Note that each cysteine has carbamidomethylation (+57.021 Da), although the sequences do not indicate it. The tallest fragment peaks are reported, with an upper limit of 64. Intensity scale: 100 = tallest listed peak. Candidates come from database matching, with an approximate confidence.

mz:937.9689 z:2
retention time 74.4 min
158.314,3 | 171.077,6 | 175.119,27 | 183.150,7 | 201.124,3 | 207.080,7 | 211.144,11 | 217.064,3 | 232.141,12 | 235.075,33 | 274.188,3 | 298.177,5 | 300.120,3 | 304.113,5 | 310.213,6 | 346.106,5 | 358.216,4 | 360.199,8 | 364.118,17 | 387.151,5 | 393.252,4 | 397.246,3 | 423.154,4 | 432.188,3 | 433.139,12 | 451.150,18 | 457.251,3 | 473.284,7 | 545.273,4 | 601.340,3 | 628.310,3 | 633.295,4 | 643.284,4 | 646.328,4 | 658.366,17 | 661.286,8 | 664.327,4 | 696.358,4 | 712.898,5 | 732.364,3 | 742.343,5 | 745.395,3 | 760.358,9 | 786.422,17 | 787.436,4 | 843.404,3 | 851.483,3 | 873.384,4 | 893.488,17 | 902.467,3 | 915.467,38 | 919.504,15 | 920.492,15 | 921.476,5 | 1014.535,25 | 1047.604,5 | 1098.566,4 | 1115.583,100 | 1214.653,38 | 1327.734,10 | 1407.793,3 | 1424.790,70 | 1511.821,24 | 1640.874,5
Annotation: 175.119: y(1) +R, 232.141: y(2) +G, 360.199: y(3) +Q, 473.284: y(4) +L, 601.340: y(5) +Q, 658.366: y(6) +G, 786.422: y(7) +Q, 915.467: y(8) +E, 1014.535: y(9) +V, 1115.583: y(10) +T, 1214.653: y(11) +V, 1327.734: y(12) +L, 1424.790: y(13) +P, 712.898: y(13)++, 1511.821: y(14) +S, 1640.874: y(15) +E, 235.075: b(2) +M(+15.99)S, 364.118: b(3) +E, 451.150: b(4) +S, 661.286: b(6) +PL, 760.358: b(7) +V, 1098.566: y(10)-NH3, 171.077: b(2)-CH4SO, 217.064: b(2)-H2O, 300.120: b(3)-CH4SO, 346.106: b(3)-H2O, 387.151: b(4)-CH4SO, 433.139: b(4)-H2O, 643.284: b(6)-H2O, 696.358: b(7)-CH4SO, 742.343: b(7)-H2O, 207.080: a(2), 423.154: a(4), 633.295: a(6), 732.364: a(7), 183.150: internal PL-CO, 201.124: internal VT, 211.144: internal PL, 298.177: internal SPL, 304.113: internal SES, 310.213: internal PLV, 397.246: internal SPLV
Putative peptide: M(+15.99)SESPLVTVEQGQLQGR 99%
Formula: C77H131N23O29S | Explained intensity: 84% | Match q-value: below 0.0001 | Observed mass: 1873.923 Da | Residues whose order the peaks leave open: M1-S2

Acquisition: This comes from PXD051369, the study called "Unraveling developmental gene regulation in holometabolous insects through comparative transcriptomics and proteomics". organism=Bombyx mori. Conditions of this sample: material: whole animal; time: pupa, day 3 post-pupation; stage: pupa. Digestion: trypsin. Note that the data were acquired on Orbitrap Exploris 480 with HCD fragmentation.